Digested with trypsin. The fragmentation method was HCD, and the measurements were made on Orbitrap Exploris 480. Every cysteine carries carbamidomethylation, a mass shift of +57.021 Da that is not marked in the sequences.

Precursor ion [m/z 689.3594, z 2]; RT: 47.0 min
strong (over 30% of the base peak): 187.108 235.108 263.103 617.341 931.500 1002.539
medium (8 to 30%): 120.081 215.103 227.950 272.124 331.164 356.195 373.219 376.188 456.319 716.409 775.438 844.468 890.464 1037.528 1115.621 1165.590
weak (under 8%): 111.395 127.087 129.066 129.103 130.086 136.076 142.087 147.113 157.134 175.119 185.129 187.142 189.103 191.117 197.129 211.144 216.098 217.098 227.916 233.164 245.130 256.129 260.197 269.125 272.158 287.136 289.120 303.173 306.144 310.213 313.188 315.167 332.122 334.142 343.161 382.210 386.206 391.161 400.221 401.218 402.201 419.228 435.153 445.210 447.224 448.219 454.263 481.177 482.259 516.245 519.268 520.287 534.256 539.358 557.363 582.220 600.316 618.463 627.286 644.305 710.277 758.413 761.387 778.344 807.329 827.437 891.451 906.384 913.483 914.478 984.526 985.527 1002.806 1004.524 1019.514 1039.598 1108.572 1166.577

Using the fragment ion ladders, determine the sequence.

The precursor has m/z 689.3594 and charge 2+, which gives a neutral mass of 1376.704 Da.

y series | from C-terminus | start H2O + H+ (19.018):
y1 175.119: +156.101 = R
y3 373.219: +198.100 = a mass that would fit P + T
y4 520.287: +147.068 = F
y5 617.341: +97.054 = P
y6 716.409: +99.068 = V
y7 844.468: +128.059 = Q
y8 931.500: +87.032 = S
y9 1002.539: +71.039 = A
y10 1115.621: +113.082 = L/I
MH+ - last y ion: 262.09 = a mass that would fit D + F, or M + M

b fragments, read from the N-terminus, starting with one proton (1.007):
b2 263.103: +262.096 = a mass that would fit D + F, or M + M
b3 376.188: +113.085 = L/I
b4 447.224: +71.036 = A
b5 534.256: +87.032 = S
b7 761.387: +227.131 = a mass that would fit A + R, or L/I + N, or Q + V

From these steps alone: <gap 262.096>LASQVPF<gap 198.100>R. Read L as L or I.

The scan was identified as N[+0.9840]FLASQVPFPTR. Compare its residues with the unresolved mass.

262.096 = N[+0.9840]F (calculated 262.095)
198.100 = PT (calculated 198.100)
Its calculated mass is 1376.709 Da, and the precursor gives 1376.704.

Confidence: fairly high, 90%
Fragment assignments: imm F at 120.081; int LA-CO at 157.134; y1 at 175.119; int LA at 185.129; int VP at 197.129; int SQ at 216.098; a2 at 235.108; int PF at 245.130; b2 at 263.103; int ASQ-H2O at 269.125; int ASQ at 287.136; int SQV at 315.167; y3-NH3 at 356.195; y3 at 373.219; b3 at 376.188; int ASQV at 386.206; int LASQ at 400.221; a4 at 419.228; b4 at 447.224; b5-H2O at 516.245; y4 at 520.287; b5 at 534.256; y5-NH3 at 600.316; y5 at 617.341; b6-H2O at 644.305; y6 at 716.409; b7 at 761.387; y7-NH3 at 827.437; y7 at 844.468; y8-H2O at 913.483; y8-NH3 at 914.478; y8 at 931.500; y9-H2O at 984.526; y9 at 1002.539; y10 at 1115.621